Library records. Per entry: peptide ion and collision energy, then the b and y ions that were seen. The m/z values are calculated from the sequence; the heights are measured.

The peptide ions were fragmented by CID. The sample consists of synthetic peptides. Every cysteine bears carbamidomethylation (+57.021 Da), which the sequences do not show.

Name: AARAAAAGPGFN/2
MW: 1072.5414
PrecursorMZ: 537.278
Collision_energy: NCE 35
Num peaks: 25
280.129 3 y2+
292.169 1 b7++
299.183 5 b3+
320.680 1 b8++
337.151 1 y3+
369.206 2 b9++
370.220 4 b4+
397.717 9 b10++
434.203 24 y4+
441.257 23 b5+
466.241 2 y10++
471.251 100 b11++
491.225 36 y5+
501.759 2 y11++
512.294 35 b6+
562.262 17 y6+
583.331 72 b7+
633.299 12 y7+
640.353 46 b8+
704.336 2 y8+
737.405 1 b9+
775.373 4 y9+
794.427 13 b10+
931.474 1 y10+
941.495 6 b11+

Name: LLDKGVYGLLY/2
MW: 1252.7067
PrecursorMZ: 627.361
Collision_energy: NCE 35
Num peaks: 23
182.081 10 y1+
227.175 15 b2+
295.165 38 y2+
342.202 4 b3+
395.229 1 b7++
408.249 2 y3+
423.740 2 b8++
465.271 10 y4+
470.297 12 b4+
480.282 39 b9++
514.277 15 y9++
527.319 16 b5+
536.824 100 b10++
570.819 17 y10++
727.403 1 y6+
784.424 6 y7+
789.451 25 b7+
846.472 14 b8+
912.519 4 y8+
959.556 93 b9+
1027.546 53 y9+
1072.640 45 b10+
1140.630 2 y10+

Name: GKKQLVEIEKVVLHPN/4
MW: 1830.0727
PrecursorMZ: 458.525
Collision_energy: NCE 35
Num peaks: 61
133.061 1 y1+
184.090 1 y3++
186.124 2 b2+
218.815 1 b6+++
221.642 1 b4++
230.114 35 y2+
269.501 2 y7+++
278.184 2 b5++
290.166 2 y5++
299.524 1 b8+++
312.515 1 y8+++
314.219 21 b3+
327.719 12 b6++
339.700 7 y6++
342.538 1 b9+++
350.210 4 y9+++
367.172 2 y3+
385.236 1 b10+++
392.240 5 b7++
393.224 1 y10+++
403.748 3 y7++
418.259 18 b11+++
426.247 3 y11+++
442.277 14 b4+
448.782 8 b8++
451.282 1 b12+++
463.942 1 y12+++
468.269 2 y8++
480.257 17 y4+
488.976 1 b13+++
506.628 1 y13+++
513.303 8 b9++
524.811 8 y9++
534.663 100 b14+++
549.326 12 y14+++
555.361 5 b5+
567.014 2 b15+++
577.351 23 b10++
579.325 22 y5+
589.332 26 y10++
626.885 6 b11++
638.867 7 y11++
654.430 5 b6+
676.419 2 b12++
678.393 8 y6+
695.409 2 y12++
732.961 12 b13++
759.438 1 y13++
783.472 4 b7+
801.490 2 b14++
806.488 1 y7+
823.485 1 y14++
850.017 1 b15++
896.556 2 b8+
935.531 1 y8+
1025.599 4 b9+
1048.615 1 y9+
1177.658 1 y10+
1252.762 1 b11+
1351.831 1 b12+
1464.915 1 b13+

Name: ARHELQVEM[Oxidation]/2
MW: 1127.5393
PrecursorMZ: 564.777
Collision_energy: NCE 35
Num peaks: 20
166.053 14 y1+
228.146 6 b2+
295.096 19 y2+
304.169 1 b5++
365.204 7 b3+
368.198 16 b6++
394.164 18 y3+
417.733 30 b7++
451.208 1 y7++
482.254 100 b8++
494.247 18 b4+
522.223 19 y4+
529.258 2 y8++
607.331 44 b5+
635.307 9 y5+
735.390 62 b6+
764.349 3 y6+
834.458 80 b7+
901.408 8 y7+
963.501 54 b8+

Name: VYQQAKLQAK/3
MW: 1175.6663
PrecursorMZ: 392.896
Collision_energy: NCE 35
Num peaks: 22
147.113 1 y1+
218.150 1 y2+
230.150 1 y4++
263.139 10 b2+
294.197 1 y5++
329.716 2 y6++
346.208 1 y3+
359.698 1 b6++
391.198 1 b3+
416.240 1 b7++
457.775 75 y8++
459.293 2 y4+
480.269 1 b8++
519.256 1 b4+
539.306 100 y9++
587.388 1 y5+
590.293 1 b5+
658.425 1 y6+
718.388 1 b6+
786.483 1 y7+
831.472 1 b7+
959.531 1 b8+

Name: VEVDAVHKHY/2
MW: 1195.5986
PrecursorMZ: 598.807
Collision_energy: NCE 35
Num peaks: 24
182.081 4 y1+
229.118 45 b2+
319.140 46 y2+
328.187 8 b3+
342.185 1 y5++
375.693 1 b7++
377.703 12 y6++
435.217 7 y7++
443.214 15 b4+
447.235 14 y3+
484.751 100 y8++
508.270 40 b9++
514.251 16 b5+
549.272 22 y9++
584.294 35 y4+
613.319 8 b6+
683.362 18 y5+
750.378 21 b7+
754.399 33 y6+
869.426 28 y7+
878.473 50 b8+
968.495 33 y8+
1015.532 1 b9+
1097.537 1 y9+

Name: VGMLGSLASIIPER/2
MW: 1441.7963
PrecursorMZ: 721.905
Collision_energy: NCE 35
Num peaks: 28
288.138 3 b3+
304.162 1 y2+
393.229 1 y7++
401.214 100 y3+
401.222 100 b4+
458.243 3 b5+
514.298 66 y4+
521.798 1 y10++
545.275 2 b6+
578.340 3 y11++
627.382 13 y5+
643.860 3 y12++
658.359 12 b7+
672.371 1 y13++
714.414 34 y6+
729.396 3 b8+
785.452 38 y7+
816.428 4 b9+
898.536 10 y8+
929.512 19 b10+
985.568 8 y9+
1042.589 65 y10+
1042.597 65 b11+
1139.649 1 b12+
1155.673 3 y11+
1268.692 2 b13+
1286.714 1 y12+
1343.735 1 y13+